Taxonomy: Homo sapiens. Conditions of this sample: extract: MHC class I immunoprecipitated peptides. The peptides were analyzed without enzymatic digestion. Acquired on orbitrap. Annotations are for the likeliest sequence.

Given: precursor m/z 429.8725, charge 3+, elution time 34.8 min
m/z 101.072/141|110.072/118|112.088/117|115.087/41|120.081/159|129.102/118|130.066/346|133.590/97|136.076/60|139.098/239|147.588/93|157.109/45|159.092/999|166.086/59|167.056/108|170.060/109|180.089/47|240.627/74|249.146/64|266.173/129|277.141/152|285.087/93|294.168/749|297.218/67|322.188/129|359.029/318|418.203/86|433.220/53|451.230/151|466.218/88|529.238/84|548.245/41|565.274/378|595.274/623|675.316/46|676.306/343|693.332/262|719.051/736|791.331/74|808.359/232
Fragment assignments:
* 166.086 = y1 +F
* 322.188 = y2 +R
* 451.230 = y3 +E
* 565.274 = y4 +N
* 693.332 = y5 +Q
* 808.359 = y6 +D
* 294.168 = b2 +RH
* 147.588 = b2++
* 240.627 = b3++ +W
* 595.274 = b4 +D
* 433.220 = y3-H2O
* 548.245 = y4-NH3
* 675.316 = y5-H2O
* 676.306 = y5-NH3
* 791.331 = y6-NH3
* 277.141 = b2-NH3
* 266.173 = a2
* 101.072 = Imm-Q
* 110.072 = Imm-H
* 112.088 = Imm-R-NH3
* 120.081 = Imm-F
* 159.092 = Imm-W
Possible sequences:
* RHWDQNERF	0.99
Modified residues: none; Formula: C56H78N20O16; Calculated mass: 1286.5905 Da; Mass error: +4.0 ppm; Bonds covered: 7 of 8; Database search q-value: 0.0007; From protein: Amino acid transporter heavy chain SLC3A2 (SLC3A2, P08195); Protein positions: 555-563; Protein's organism: Homo sapiens